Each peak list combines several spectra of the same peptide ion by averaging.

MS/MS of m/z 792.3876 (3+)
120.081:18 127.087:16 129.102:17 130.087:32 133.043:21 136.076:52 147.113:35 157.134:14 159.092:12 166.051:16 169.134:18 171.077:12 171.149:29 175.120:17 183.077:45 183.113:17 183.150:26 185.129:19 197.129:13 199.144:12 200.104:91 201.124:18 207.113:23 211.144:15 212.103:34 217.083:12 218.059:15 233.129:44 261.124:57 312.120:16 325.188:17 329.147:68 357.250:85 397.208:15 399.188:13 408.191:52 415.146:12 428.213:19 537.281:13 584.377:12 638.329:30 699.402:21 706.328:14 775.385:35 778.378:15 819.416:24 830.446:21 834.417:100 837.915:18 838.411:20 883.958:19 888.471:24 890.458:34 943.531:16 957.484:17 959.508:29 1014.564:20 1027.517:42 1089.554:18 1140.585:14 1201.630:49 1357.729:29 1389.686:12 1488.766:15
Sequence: AQEVIDAC[Carbamidomethyl]MGVIEALHTSFQR
Estimated confidence: high
PTMs: carbamidomethylation on C8 | Molecular formula: C101H163N29O33S2 | Bond coverage: 12 of 20 | Order not fixed by the main ion series: A1-Q2, I5-C8, G10-V11, I12-E13, S18-Q20
Assigned peaks:
ion	m/z
y1	175.120
y4	537.281
y5	638.329
y6	775.385
y7	888.471
y8	959.508
y10	1201.630
y12	1357.729
y13	1488.766
b2	200.104
b3	329.147
b4	428.213
b2-NH3	183.077
b3-NH3	312.120
immonium F	120.081
immonium C(cam)	133.043

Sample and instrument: The specimen is from Escherichia coli. The method of fragmentation was HCD.